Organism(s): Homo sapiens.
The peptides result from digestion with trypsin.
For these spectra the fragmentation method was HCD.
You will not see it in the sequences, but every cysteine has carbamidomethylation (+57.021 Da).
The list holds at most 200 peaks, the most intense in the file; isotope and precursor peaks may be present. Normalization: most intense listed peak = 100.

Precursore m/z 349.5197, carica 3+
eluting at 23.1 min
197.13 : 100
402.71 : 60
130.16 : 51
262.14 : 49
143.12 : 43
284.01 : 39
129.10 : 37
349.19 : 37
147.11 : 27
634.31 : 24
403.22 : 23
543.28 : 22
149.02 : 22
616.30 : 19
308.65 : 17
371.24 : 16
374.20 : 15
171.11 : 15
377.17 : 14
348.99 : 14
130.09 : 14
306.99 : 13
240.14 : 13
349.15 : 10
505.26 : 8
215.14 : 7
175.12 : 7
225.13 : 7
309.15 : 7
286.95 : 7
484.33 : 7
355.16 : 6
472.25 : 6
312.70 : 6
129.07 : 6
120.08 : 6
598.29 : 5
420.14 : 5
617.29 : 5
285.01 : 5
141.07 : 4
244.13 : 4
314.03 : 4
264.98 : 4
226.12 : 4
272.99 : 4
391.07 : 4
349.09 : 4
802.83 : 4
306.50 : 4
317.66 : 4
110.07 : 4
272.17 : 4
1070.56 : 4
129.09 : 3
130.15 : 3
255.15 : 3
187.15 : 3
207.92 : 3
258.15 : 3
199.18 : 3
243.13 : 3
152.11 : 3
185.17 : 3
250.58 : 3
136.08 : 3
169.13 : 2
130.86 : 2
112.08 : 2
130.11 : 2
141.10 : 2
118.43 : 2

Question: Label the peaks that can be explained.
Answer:
  147.11 y1
  262.14 y2
  377.17 y3
  505.26 y4
  634.31 y5
  317.66 y5²⁺
  374.20 y6²⁺
  402.71 y7²⁺
  306.50 y8³⁺
  243.13 b2
  129.10 y1-H2O
  130.09 y1-NH3
  244.13 y2-H2O
  616.30 y5-H2O
  308.65 y5-H2O²⁺
  225.13 b2-H2O
  215.14 a2
  130.11 y1-H2O+i
  309.15 y5-H2O²⁺+i
  403.22 y7²⁺+i

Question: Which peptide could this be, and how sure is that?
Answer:
#1 ELGLEKDDK (secure)